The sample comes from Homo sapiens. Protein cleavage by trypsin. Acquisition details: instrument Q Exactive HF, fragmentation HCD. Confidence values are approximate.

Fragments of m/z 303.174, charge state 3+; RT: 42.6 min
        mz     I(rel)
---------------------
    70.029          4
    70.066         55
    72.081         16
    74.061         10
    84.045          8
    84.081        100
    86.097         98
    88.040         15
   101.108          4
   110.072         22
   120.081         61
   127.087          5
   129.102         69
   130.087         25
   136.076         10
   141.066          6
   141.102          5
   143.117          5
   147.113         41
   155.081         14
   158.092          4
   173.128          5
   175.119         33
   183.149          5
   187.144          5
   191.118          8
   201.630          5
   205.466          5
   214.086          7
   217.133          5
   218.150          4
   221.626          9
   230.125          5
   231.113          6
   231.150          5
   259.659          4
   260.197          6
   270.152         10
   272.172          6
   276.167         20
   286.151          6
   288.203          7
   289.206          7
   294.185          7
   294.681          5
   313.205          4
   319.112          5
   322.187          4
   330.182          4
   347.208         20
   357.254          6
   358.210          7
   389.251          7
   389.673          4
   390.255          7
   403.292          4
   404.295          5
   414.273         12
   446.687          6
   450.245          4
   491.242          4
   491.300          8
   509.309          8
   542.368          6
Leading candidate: KAFM(+15.99)GPLK
How sure: secure
Chemical formula: C42H70N10O10S
Calculated mass: 906.4997 Da
Share of listed intensity explained: 58%
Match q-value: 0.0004
Protein's organism: Homo sapiens
Neutral mass: 906.500 Da
Residues whose order the peaks leave open: K1-F3
Marked peaks: [(70.066, "imm. P"), (74.061, "y1^2+"), (84.081, "imm. K-NH3"), (86.097, "imm. L/I"), (101.108, "a1"), (120.081, "imm. F"), (129.102, "y1-H2O"), (130.087, "y1-NH3"), (147.113, "y1"), (260.197, "y2"), (330.182, "b3-NH3"), (347.208, "b3"), (357.254, "y3"), (414.273, "y4")]